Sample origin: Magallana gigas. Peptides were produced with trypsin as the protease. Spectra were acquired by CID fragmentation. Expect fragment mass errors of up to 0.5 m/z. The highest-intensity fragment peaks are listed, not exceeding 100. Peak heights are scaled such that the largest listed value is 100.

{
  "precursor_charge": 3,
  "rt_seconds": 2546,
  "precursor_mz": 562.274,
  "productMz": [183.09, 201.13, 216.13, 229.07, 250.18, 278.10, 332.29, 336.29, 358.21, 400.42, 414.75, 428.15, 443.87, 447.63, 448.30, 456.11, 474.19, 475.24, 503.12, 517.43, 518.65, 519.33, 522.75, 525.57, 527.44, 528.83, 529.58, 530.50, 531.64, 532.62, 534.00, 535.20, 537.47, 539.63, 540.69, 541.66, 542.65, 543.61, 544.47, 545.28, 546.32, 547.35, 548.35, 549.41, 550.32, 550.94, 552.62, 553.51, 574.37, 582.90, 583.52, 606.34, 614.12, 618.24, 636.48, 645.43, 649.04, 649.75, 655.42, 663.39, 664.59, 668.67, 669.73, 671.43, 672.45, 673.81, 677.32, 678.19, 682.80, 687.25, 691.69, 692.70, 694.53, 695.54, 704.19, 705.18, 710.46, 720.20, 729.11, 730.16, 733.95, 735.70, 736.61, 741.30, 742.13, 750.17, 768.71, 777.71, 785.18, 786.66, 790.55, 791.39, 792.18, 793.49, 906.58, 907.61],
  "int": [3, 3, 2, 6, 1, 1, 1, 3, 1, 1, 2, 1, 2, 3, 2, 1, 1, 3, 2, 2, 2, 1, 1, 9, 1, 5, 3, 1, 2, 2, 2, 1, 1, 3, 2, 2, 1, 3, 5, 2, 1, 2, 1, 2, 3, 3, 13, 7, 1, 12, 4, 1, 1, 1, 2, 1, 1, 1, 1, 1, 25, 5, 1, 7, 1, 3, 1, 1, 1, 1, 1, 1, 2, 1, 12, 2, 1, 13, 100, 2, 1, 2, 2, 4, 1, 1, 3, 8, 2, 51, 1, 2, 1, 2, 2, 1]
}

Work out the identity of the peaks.
a2 201.13, b2 229.07, y6^2+ 336.29, y9^2+ 525.57, y10^2+ 582.90, y11^2+ 664.59, y6 671.43, y6 isotope 672.45, y12-H2O^2+ or y12-NH3^2+ 720.20, y12^2+ 729.11, y13-H2O^2+ or y13-NH3^2+ 777.71, y13^2+ 786.66

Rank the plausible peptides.
LDEYDYSKPLEGQK (prob. 99%)